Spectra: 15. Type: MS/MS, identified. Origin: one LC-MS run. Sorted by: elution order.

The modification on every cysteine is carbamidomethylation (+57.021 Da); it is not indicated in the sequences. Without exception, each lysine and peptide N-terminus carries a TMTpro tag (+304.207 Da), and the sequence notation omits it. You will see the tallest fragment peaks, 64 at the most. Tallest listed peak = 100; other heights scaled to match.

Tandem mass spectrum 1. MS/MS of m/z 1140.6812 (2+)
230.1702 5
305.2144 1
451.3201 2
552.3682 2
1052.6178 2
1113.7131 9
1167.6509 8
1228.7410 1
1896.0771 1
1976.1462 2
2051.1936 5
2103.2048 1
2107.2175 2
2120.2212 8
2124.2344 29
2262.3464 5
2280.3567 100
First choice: GEEKDKETK [90%]
Chemical formula: C75[13C]28H174N16[15N]8O31 | Bonds covered: 4 of 8 | Organism: Rattus norvegicus | Residues the ladder does not order: G1-K4, K6-E7
Ion assignments: 305.2144 (cleaved tag); 451.3201 (y1); 552.3682 (y2); 1052.6178 (b4); 1113.7131 (y4); 1167.6509 (b5); 1228.7410 (y5); 2280.3567 (p)

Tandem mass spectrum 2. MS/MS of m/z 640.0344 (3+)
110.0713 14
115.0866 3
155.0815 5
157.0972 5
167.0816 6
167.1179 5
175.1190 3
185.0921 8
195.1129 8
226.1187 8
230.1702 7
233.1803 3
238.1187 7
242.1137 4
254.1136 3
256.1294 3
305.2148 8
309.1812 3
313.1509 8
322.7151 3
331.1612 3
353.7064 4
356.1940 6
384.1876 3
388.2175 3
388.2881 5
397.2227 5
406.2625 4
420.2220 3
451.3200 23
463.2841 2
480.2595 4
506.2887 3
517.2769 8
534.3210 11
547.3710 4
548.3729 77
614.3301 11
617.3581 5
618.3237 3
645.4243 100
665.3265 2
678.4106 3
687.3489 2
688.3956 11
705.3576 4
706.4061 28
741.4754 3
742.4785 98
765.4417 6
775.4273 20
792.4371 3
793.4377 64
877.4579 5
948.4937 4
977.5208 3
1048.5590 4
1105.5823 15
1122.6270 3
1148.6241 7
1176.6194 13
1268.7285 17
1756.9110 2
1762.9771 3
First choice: TGATASPSAGAPPPK [99%]
Chemical formula: C72[13C]14H142N18[15N]4O26 | Bonds covered: 12 of 14 | Organism: Rattus norvegicus | Residues the ladder does not order: T4-A5, P7-S8
Ion assignments: 157.0972 (internal-SP-CO); 167.0816 (internal-SP-H2O); 167.1179 (internal-PP-CO); 185.0921 (internal-SP); 195.1129 (internal-PP); 226.1187 (internal-GAP); 238.1187 (internal-ASP-H2O); 256.1294 (internal-ASP); 305.2148 (cleaved tag); 313.1509 (internal-PSAG); 331.1612 (internal-ATAS); 384.1876 (internal-PSAGA); 406.2625 (b1); 451.3200 (y1); 463.2841 (b2); 506.2887 (y8-NH3++); 534.3210 (b3); 548.3729 (y2); 617.3581 (b4-H2O); 645.4243 (y3); 678.4106 (a5); 688.3956 (b5-H2O); 706.4061 (b5); 742.4785 (y4); 765.4417 (a6); 775.4273 (b6-H2O); 793.4377 (b6); 977.5208 (b8); 1048.5590 (b9); 1105.5823 (b10); 1148.6241 (a11); 1176.6194 (b11)

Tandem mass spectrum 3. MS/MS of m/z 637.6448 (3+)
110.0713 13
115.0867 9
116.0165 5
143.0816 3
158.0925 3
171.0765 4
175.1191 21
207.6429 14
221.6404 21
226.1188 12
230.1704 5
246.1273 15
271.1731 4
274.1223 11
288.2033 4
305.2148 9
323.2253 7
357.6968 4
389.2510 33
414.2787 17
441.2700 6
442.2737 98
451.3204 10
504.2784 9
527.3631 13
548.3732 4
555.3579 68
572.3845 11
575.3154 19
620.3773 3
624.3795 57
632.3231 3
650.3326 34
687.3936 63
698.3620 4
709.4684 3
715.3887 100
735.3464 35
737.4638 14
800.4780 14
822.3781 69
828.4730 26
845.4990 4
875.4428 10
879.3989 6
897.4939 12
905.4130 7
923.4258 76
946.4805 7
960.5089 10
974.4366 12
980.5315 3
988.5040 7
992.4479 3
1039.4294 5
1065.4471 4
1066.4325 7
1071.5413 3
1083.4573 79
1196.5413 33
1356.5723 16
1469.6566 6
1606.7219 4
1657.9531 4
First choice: HLCLCTSCADTLR [99%]
Chemical formula: C71[13C]7H132N22[15N]2O25S3 | Bonds covered: 12 of 12 | Organism: Rattus norvegicus | Residues the ladder does not order: none
Ion assignments: 110.0713 (imm H); 158.0925 (y1-NH3); 175.1191 (y1); 221.6404 (b1++); 246.1273 (internal-LC-CO); 274.1223 (internal-LC); 288.2033 (y2); 305.2148 (cleaved tag); 389.2510 (y3); 414.2787 (a1); 442.2737 (b1); 504.2784 (y4); 527.3631 (a2); 555.3579 (b2); 575.3154 (y5); 687.3936 (a3); 715.3887 (b3); 735.3464 (y6); 800.4780 (a4); 822.3781 (y7); 828.4730 (b4); 905.4130 (y8-H2O); 923.4258 (y8); 960.5089 (a5); 988.5040 (b5); 1065.4471 (y9-H2O); 1066.4325 (y9-NH3); 1071.5413 (b6-H2O); 1083.4573 (y9); 1196.5413 (y10); 1356.5723 (y11); 1469.6566 (y12)

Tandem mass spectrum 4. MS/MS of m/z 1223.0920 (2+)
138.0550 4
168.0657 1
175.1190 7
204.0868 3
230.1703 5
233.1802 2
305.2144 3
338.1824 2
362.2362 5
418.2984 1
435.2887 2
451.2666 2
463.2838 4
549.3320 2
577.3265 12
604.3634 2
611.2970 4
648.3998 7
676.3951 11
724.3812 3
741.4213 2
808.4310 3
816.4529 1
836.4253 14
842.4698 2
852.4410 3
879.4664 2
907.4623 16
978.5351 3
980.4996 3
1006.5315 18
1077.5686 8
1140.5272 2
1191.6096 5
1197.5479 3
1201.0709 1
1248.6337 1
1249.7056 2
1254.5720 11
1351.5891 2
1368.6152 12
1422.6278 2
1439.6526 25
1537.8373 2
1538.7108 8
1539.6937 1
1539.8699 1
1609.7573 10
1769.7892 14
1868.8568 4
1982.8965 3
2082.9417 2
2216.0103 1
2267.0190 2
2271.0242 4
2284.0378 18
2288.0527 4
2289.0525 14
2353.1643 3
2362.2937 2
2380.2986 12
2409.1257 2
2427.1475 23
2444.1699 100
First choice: GTNVCAVANGGCQQLCLYR [99%]
Chemical formula: C94[13C]7H166N30[15N]2O32S3 | Bonds covered: 18 of 18 | Organism: Rattus norvegicus | Residues the ladder does not order: none
Ion assignments: 175.1190 (y1); 305.2144 (cleaved tag); 338.1824 (y2); 362.2362 (b1); 435.2887 (a2); 451.2666 (y3); 463.2838 (b2); 549.3320 (a3); 577.3265 (b3); 611.2970 (y4); 648.3998 (a4); 676.3951 (b4); 724.3812 (y5); 808.4310 (a5); 836.4253 (b5); 852.4410 (y6); 879.4664 (a6); 907.4623 (b6); 978.5351 (a7); 980.4996 (y7); 1006.5315 (b7); 1077.5686 (b8); 1140.5272 (y8); 1191.6096 (b9); 1197.5479 (y9); 1248.6337 (b10); 1254.5720 (y10); 1351.5891 (y11-NH3); 1368.6152 (y11); 1422.6278 (y12-NH3); 1439.6526 (y12); 1538.7108 (y13); 1609.7573 (y14); 1769.7892 (y15); 1868.8568 (y16); 1982.8965 (y17)

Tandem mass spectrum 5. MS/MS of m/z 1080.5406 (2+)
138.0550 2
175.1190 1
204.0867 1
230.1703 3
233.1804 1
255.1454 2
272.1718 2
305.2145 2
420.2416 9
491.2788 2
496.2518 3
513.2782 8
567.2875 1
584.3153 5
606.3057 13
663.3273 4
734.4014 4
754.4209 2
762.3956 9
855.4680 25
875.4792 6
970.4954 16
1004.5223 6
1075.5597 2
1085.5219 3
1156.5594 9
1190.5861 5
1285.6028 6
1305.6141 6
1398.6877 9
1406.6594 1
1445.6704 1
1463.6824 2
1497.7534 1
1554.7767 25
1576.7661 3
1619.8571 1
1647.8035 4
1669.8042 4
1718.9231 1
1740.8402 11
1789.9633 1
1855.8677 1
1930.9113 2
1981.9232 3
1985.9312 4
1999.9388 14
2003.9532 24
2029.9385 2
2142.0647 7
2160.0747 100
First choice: DADGVLEADDTGIAPGSPR [99%]
Chemical formula: C84[13C]7H147N23[15N]2O35 | Bonds covered: 16 of 18 | Organism: Rattus norvegicus | Residues the ladder does not order: P15-S17
Ion assignments: 175.1190 (y1); 255.1454 (y2-NH3); 272.1718 (y2); 305.2145 (cleaved tag); 420.2416 (b1); 491.2788 (b2); 496.2518 (y5-NH3); 513.2782 (y5); 567.2875 (y6-NH3); 584.3153 (y6); 606.3057 (b3); 663.3273 (b4); 734.4014 (a5); 754.4209 (y8); 762.3956 (b5); 855.4680 (y9); 875.4792 (b6); 970.4954 (y10); 1004.5223 (b7); 1075.5597 (b8); 1085.5219 (y11); 1156.5594 (y12); 1190.5861 (b9); 1285.6028 (y13); 1305.6141 (b10); 1398.6877 (y14); 1406.6594 (b11); 1445.6704 (b12-H2O); 1463.6824 (b12); 1497.7534 (y15); 1554.7767 (y16); 1576.7661 (b13); 1647.8035 (b14); 1669.8042 (y17); 1740.8402 (y18); 2160.0747 (p)

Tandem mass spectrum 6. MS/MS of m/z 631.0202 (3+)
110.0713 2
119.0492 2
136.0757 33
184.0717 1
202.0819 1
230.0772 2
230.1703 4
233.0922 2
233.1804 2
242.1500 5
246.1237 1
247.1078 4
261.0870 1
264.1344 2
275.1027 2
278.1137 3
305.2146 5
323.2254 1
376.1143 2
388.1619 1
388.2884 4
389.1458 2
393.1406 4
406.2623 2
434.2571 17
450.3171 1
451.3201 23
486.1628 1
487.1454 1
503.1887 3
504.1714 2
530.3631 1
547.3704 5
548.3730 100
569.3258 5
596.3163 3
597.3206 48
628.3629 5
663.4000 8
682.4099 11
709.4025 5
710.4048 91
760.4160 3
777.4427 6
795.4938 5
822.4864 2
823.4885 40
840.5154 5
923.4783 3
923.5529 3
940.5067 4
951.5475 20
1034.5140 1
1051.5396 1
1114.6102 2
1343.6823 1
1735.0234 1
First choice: EYLLQYNDPK [99%]
Chemical formula: C75[13C]14H137N15[15N]4O25 | Bonds covered: 9 of 9 | Residues the ladder does not order: none
Ion assignments: 136.0757 (imm Y); 202.0819 (internal-ND-CO); 230.0772 (internal-ND); 242.1500 (internal-LQ); 278.1137 (internal-YN); 305.2146 (cleaved tag); 393.1406 (internal-YND); 406.2623 (a1); 434.2571 (b1); 451.3201 (y1); 530.3631 (y2-H2O); 548.3730 (y2); 569.3258 (a2); 597.3206 (b2); 663.4000 (y3); 682.4099 (a3); 710.4048 (b3); 760.4160 (y4-NH3); 777.4427 (y4); 795.4938 (a4); 823.4885 (b4); 923.4783 (y5-NH3); 923.5529 (a5); 940.5067 (y5); 951.5475 (b5); 1051.5396 (y6-NH3); 1114.6102 (b6); 1343.6823 (b8)

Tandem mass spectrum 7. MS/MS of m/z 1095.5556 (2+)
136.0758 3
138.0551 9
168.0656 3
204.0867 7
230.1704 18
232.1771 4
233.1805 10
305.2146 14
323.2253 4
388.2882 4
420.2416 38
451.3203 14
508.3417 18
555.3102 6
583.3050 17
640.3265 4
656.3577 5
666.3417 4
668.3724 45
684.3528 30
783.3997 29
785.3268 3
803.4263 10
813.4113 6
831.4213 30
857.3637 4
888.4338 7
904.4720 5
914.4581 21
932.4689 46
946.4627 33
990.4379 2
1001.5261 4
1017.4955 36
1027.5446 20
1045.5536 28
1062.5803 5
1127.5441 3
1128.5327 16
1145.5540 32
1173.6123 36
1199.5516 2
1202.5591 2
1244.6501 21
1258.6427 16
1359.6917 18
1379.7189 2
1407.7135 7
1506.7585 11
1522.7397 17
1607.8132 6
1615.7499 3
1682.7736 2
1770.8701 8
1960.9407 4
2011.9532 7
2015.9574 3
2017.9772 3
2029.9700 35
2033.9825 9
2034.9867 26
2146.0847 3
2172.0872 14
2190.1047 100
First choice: DYTFTIQAYDCGK [99%]
Chemical formula: C86[13C]14H150N18[15N]4O30S | Bonds covered: 12 of 12 | Organism: Rattus norvegicus | Residues the ladder does not order: none
Ion assignments: 136.0758 (imm Y); 305.2146 (cleaved tag); 420.2416 (b1); 451.3203 (y1); 508.3417 (y2); 555.3102 (a2); 583.3050 (b2); 656.3577 (a3); 666.3417 (b3-H2O); 668.3724 (y3); 684.3528 (b3); 783.3997 (y4); 803.4263 (a4); 813.4113 (b4-H2O); 831.4213 (b4); 904.4720 (a5); 914.4581 (b5-H2O); 932.4689 (b5); 946.4627 (y5); 1017.4955 (y6); 1027.5446 (b6-H2O); 1045.5536 (b6); 1127.5441 (y7-H2O); 1128.5327 (y7-NH3); 1145.5540 (y7); 1173.6123 (b7); 1244.6501 (b8); 1258.6427 (y8); 1359.6917 (y9); 1379.7189 (a9); 1407.7135 (b9); 1506.7585 (y10); 1522.7397 (b10); 1607.8132 (y11); 1682.7736 (b11); 1770.8701 (y12); 2190.1047 (p)

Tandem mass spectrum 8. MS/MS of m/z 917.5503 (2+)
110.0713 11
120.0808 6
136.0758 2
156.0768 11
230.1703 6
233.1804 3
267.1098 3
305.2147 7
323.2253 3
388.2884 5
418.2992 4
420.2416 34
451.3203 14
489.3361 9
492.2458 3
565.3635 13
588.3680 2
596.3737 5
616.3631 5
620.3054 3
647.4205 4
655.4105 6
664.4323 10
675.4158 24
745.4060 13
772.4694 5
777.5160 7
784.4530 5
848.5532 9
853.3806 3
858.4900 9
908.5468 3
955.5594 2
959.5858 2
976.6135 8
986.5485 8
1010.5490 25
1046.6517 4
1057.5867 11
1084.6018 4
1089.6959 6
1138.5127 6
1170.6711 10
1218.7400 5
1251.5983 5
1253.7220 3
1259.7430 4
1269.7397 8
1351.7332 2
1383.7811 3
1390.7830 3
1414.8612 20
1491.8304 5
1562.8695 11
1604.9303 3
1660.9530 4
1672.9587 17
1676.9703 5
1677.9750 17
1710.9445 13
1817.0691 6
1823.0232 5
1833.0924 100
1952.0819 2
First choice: DPVEIQALVNK [99%]
Chemical formula: C70[13C]14H142N16[15N]4O24 | Bonds covered: 9 of 10 | Organism: Rattus norvegicus | Residues the ladder does not order: P2-V3
Ion assignments: 305.2147 (cleaved tag); 420.2416 (b1); 451.3203 (y1); 565.3635 (y2); 588.3680 (a3); 616.3631 (b3); 664.4323 (y3); 745.4060 (b4); 777.5160 (y4); 848.5532 (y5); 858.4900 (b5); 908.5468 (p-H2O++); 959.5858 (y6-NH3); 976.6135 (y6); 986.5485 (b6); 1057.5867 (b7); 1089.6959 (y7); 1170.6711 (b8); 1218.7400 (y8); 1269.7397 (b9); 1383.7811 (b10); 1414.8612 (y10)

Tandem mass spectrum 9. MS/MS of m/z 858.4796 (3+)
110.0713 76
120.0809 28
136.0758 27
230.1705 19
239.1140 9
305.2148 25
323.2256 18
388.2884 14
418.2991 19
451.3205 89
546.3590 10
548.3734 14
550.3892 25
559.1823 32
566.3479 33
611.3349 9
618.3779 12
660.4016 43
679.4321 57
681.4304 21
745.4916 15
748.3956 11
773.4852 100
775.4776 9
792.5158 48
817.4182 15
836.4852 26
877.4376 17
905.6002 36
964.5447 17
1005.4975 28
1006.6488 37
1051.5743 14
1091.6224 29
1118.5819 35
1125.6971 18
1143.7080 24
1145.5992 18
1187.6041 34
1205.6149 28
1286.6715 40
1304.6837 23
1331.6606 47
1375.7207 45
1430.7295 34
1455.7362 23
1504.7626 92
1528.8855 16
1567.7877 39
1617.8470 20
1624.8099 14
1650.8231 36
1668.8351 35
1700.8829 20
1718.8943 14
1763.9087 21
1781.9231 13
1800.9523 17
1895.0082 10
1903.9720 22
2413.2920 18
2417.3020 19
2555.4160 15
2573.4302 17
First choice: LGANLPCDADVHTLILDK [99%]
Chemical formula: C101[13C]14H191N25[15N]4O34S | Bonds covered: 13 of 17 | Residues the ladder does not order: G2-A3, P6-D8, A9-D10
Ion assignments: 110.0713 (imm H); 239.1140 (internal-HT); 305.2148 (cleaved tag); 418.2991 (b1); 451.3205 (y1); 546.3590 (b3); 559.1823 (internal-PCDAD); 566.3479 (y2); 660.4016 (b4); 679.4321 (y3); 745.4916 (a5); 773.4852 (b5); 792.5158 (y4); 905.6002 (y5); 1006.6488 (y6); 1125.6971 (y7-H2O); 1143.7080 (y7); 1145.5992 (b8); 1331.6606 (b10); 1430.7295 (b11); 1567.7877 (b12); 1650.8231 (b13-H2O); 1668.8351 (b13); 1763.9087 (b14-H2O); 1781.9231 (b14); 1800.9523 (y13); 1895.0082 (b15); 2573.4302 (p)

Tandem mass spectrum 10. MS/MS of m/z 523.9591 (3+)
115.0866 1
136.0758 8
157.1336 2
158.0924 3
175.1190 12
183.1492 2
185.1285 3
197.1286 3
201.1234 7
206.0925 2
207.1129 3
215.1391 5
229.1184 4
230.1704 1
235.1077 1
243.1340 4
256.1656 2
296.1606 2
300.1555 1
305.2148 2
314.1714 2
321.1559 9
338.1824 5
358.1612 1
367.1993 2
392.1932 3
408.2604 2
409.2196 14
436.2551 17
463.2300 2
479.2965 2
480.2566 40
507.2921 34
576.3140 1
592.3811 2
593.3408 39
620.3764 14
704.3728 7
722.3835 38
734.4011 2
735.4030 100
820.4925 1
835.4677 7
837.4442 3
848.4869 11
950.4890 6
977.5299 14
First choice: MALDIEIAAYR [99%]
Chemical formula: C64[13C]7H117N15[15N]2O20S | Bonds covered: 10 of 10 | Residues the ladder does not order: none
Ion assignments: 136.0758 (imm Y); 157.1336 (internal-AL-CO); 158.0924 (y1-NH3); 175.1190 (y1); 185.1285 (internal-AL); 201.1234 (internal-LD-CO); 207.1129 (internal-AY-CO); 215.1391 (internal-IE-CO); 229.1184 (internal-LD); 235.1077 (internal-AY); 243.1340 (internal-IE); 256.1656 (internal-IAA); 296.1606 (internal-EIA-H2O); 300.1555 (internal-ALD); 305.2148 (cleaved tag); 314.1714 (internal-EIA); 321.1559 (y2-NH3); 338.1824 (y2); 358.1612 (internal-DIE); 392.1932 (y3-NH3); 408.2604 (a1); 409.2196 (y3); 436.2551 (b1); 463.2300 (y4-NH3); 479.2965 (a2); 480.2566 (y4); 507.2921 (b2); 576.3140 (y5-NH3); 592.3811 (a3); 593.3408 (y5); 620.3764 (b3); 704.3728 (y6-H2O); 722.3835 (y6); 735.4030 (b4); 820.4925 (a5); 835.4677 (y7); 848.4869 (b5); 950.4890 (y8); 977.5299 (b6)

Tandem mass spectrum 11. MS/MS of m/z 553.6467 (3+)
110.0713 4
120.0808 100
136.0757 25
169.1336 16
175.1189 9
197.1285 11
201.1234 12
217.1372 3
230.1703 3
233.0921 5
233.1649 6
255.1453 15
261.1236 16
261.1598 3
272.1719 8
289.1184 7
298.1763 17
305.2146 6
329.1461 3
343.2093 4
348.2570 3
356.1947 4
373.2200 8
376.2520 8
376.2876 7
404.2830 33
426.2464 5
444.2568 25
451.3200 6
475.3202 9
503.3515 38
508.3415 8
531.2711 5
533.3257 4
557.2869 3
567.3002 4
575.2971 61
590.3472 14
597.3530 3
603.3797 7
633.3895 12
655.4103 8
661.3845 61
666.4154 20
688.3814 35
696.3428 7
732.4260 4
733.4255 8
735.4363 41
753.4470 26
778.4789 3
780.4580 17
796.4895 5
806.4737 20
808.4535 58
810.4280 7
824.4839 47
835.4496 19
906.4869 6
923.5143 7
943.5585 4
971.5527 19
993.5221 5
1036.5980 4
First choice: VVYSAFLMATPR [99%]
Chemical formula: C71[13C]7H124N16[15N]2O19S | Bonds covered: 11 of 11 | Organism: Rattus norvegicus | Residues the ladder does not order: none
Ion assignments: 120.0808 (imm F); 136.0757 (imm Y); 175.1189 (y1); 233.1649 (internal-FL-CO); 255.1453 (y2-NH3); 261.1598 (internal-FL); 272.1719 (y2); 305.2146 (cleaved tag); 356.1947 (y3-NH3); 373.2200 (y3); 376.2876 (a1); 404.2830 (b1); 426.2464 (y4-H2O); 444.2568 (y4); 503.3515 (b2); 557.2869 (y5-H2O); 575.2971 (y5); 666.4154 (b3); 688.3814 (y6); 735.4363 (b4-H2O); 753.4470 (b4); 796.4895 (a5); 806.4737 (b5-H2O); 824.4839 (b5); 835.4496 (y7); 906.4869 (y8); 943.5585 (a6); 971.5527 (b6); 993.5221 (y9)

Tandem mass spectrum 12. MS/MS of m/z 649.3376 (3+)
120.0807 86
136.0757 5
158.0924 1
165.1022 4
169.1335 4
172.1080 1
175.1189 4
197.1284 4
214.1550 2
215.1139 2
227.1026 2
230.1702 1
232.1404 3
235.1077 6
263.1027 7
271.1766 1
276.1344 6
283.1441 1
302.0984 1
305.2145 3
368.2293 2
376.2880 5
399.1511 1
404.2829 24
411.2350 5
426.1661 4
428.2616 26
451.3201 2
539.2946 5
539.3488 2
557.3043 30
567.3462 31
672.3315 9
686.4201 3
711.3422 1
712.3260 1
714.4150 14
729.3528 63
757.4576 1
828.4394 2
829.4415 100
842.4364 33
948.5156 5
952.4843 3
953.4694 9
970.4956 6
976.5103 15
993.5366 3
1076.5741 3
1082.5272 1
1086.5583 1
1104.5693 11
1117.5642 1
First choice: VYFDFQIGDEPVGR [99%]
Chemical formula: C84[13C]7H133N19[15N]2O26 | Bonds covered: 12 of 13 | Organism: Rattus norvegicus | Residues the ladder does not order: P11-V12
Ion assignments: 120.0807 (imm F); 136.0757 (imm Y); 158.0924 (y1-NH3); 169.1335 (internal-PV-CO); 175.1189 (y1); 197.1284 (internal-PV); 215.1139 (y2-NH3); 227.1026 (internal-EP); 232.1404 (y2); 235.1077 (internal-FD-CO); 263.1027 (internal-FD); 276.1344 (internal-FQ); 302.0984 (internal-GDE); 305.2145 (cleaved tag); 376.2880 (a1); 399.1511 (internal-GDEP); 404.2829 (b1); 411.2350 (y4-NH3); 426.1661 (internal-YFD); 428.2616 (y4); 539.2946 (y5-H2O); 539.3488 (a2); 557.3043 (y5); 567.3462 (b2); 672.3315 (y6); 686.4201 (a3); 711.3422 (y7-H2O); 712.3260 (y7-NH3); 714.4150 (b3); 729.3528 (y7); 829.4415 (b4); 842.4364 (y8); 948.5156 (a5); 952.4843 (y9-H2O); 953.4694 (y9-NH3); 970.4956 (y9); 976.5103 (b5); 1076.5741 (a6); 1086.5583 (b6-H2O); 1104.5693 (b6); 1117.5642 (y10)

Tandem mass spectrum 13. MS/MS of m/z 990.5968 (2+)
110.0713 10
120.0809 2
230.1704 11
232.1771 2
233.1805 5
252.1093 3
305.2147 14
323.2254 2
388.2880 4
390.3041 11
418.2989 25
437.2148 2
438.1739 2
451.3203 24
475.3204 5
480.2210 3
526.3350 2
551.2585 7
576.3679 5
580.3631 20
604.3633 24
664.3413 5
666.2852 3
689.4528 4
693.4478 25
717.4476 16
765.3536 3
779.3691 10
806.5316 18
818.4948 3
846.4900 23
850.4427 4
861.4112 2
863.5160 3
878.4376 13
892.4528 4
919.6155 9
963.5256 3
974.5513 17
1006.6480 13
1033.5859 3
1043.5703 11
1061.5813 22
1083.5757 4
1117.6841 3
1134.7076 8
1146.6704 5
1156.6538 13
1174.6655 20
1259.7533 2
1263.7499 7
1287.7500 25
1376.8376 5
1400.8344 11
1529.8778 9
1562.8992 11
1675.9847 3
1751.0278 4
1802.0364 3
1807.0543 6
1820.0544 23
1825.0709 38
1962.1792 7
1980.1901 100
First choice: IGELEQSLLLEK [99%]
Chemical formula: C77[13C]14H156N16[15N]4O27 | Bonds covered: 11 of 11 | Organism: Rattus norvegicus | Residues the ladder does not order: none
Ion assignments: 305.2147 (cleaved tag); 390.3041 (a1); 418.2989 (b1); 451.3203 (y1); 475.3204 (b2); 576.3679 (a3); 580.3631 (y2); 604.3633 (b3); 689.4528 (a4); 693.4478 (y3); 717.4476 (b4); 806.5316 (y4); 818.4948 (a5); 846.4900 (b5); 919.6155 (y5); 974.5513 (b6); 1006.6480 (y6); 1033.5859 (a7); 1043.5703 (b7-H2O); 1061.5813 (b7); 1117.6841 (y7-NH3); 1134.7076 (y7); 1146.6704 (a8); 1156.6538 (b8-H2O); 1174.6655 (b8); 1259.7533 (a9); 1263.7499 (y8); 1287.7500 (b9); 1376.8376 (y9); 1400.8344 (b10); 1529.8778 (b11); 1562.8992 (y11); 1980.1901 (p)

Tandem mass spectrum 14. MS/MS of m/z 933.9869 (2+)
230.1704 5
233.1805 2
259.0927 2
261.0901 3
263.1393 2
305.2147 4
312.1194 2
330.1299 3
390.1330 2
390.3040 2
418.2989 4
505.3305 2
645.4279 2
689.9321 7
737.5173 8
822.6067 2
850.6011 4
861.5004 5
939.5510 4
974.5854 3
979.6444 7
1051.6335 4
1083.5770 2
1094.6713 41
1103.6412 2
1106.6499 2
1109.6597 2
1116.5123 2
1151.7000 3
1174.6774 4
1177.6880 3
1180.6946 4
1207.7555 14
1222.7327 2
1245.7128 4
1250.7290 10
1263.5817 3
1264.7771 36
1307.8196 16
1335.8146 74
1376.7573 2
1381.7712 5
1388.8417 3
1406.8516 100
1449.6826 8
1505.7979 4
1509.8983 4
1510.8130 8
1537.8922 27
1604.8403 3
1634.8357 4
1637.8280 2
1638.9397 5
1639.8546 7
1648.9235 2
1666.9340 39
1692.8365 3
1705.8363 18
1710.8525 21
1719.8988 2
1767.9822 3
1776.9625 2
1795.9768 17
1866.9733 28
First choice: ISVFSSYWSSRPF [90%]
Chemical formula: C83[13C]7H128N18[15N]2O23 | Bonds covered: 5 of 12 | Residues the ladder does not order: S5-R11, P12-F13
Ion assignments: 263.1393 (y2); 305.2147 (cleaved tag); 390.3040 (a1); 418.2989 (b1); 505.3305 (b2); 1116.5123 (y9); 1263.5817 (y10); 1449.6826 (y12); 1604.8403 (b11); 1866.9733 (p)

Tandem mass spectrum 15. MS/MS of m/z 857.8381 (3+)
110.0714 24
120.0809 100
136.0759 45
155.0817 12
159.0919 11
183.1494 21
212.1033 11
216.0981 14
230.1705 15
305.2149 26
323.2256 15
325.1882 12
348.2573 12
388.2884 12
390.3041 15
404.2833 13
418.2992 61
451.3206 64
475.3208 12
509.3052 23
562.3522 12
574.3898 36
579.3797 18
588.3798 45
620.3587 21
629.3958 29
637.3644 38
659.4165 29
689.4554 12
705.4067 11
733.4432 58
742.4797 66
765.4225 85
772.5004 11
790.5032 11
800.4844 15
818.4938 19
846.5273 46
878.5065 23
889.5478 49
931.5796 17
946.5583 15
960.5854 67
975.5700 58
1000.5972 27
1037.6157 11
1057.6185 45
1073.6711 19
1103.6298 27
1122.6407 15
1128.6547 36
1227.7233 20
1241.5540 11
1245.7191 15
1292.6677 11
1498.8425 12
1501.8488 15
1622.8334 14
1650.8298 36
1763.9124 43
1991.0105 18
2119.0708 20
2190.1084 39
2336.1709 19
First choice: IPNIFAIGDVVAGPMLAHK [99%]
Chemical formula: C107[13C]14H197N25[15N]4O29S | Bonds covered: 15 of 18 | Organism: Rattus norvegicus | Residues the ladder does not order: P2-N3, G8-D9, P14-M15
Ion assignments: 110.0714 (imm H); 120.0809 (imm F); 155.0817 (internal-GP); 212.1033 (internal-PN); 305.2149 (cleaved tag); 325.1882 (internal-PNI); 390.3041 (a1); 418.2992 (b1); 451.3206 (y1); 588.3798 (y2); 629.3958 (b3); 659.4165 (y3); 742.4797 (b4); 772.5004 (y4); 889.5478 (b5); 960.5854 (b6); 1000.5972 (y6); 1057.6185 (y7); 1073.6711 (b7); 1128.6547 (y8); 1227.7233 (y9); 1245.7191 (b9); 1498.8425 (y12)

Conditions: The sample analysed here came from Rattus norvegicus. Experimental condition: material: hippocampus; time: young adult (8 weeks old at start); tmt mix: ethanol gavage and water gavage rats; fraction: 3. The peptides come from proteins digested with trypsin. These spectra were measured on Q Exactive HF.